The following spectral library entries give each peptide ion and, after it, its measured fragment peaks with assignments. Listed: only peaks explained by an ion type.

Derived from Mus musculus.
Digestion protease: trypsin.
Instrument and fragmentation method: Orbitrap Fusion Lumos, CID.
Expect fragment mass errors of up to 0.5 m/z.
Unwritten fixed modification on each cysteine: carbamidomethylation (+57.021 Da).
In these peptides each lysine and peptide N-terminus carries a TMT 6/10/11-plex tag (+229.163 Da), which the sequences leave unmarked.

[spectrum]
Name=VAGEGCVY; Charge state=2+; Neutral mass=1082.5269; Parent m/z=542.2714
m/z	Intensität	Zuordnung
182.03	23	y1
281.16	23	y2
329.24	5	b1
400.32	8	b2
498.23	10	y4
499.42	4	y4 isotope
533.40	76	p-H2O 2+
586.33	10	b4
684.26	5	y6
755.38	4	y7
803.37	76	b6
804.38	7	b6 isotope
902.51	100	b7
903.47	10	b7 isotope
Chance of being right: 99%

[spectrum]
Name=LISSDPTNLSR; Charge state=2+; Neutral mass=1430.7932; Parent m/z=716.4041
m/z	Intensität	Zuordnung
315.20	2	a1
343.19	8	b1
438.24	3	b2-H2O
456.25	13	b2
543.42	3	b3
630.32	2	b4
669.41	3	y6-H2O
670.32	3	y6-NH3
687.37	98	y6
688.41	14	y6 isotope
707.45	9	p-H2O 2+
727.33	3	b5-H2O
745.45	100	b5
746.48	13	b5 isotope
889.46	2	y8
976.50	5	y9
1089.65	12	y10
1257.66	10	b10
Chance of being right: 99%

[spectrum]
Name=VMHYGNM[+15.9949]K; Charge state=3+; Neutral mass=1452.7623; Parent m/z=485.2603
m/z	Intensität	Zuordnung
376.26	46	y1
429.28	75	y5 2+
460.26	19	b2
466.18	54	b6 2+
479.45	77	p-H2O 3+
523.30	10	y2
597.35	100	b3
598.27	13	b3 isotope
694.30	28	y4
Chance of being right: 90%
Could also be: VM[+15.9949]HYGNMK 5%

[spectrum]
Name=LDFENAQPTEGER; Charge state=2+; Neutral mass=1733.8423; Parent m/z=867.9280
m/z	Intensität	Zuordnung
458.32	52	b2
688.42	64	y6
734.60	28	b4
816.42	20	y7
848.47	41	b5
859.13	37	p-H2O 2+
1001.52	37	y9
1047.62	100	b7
1048.57	19	b7 isotope
1277.64	94	y11
1278.68	20	y11 isotope
1374.72	40	b10
1392.68	46	y12
Chance of being right: 99%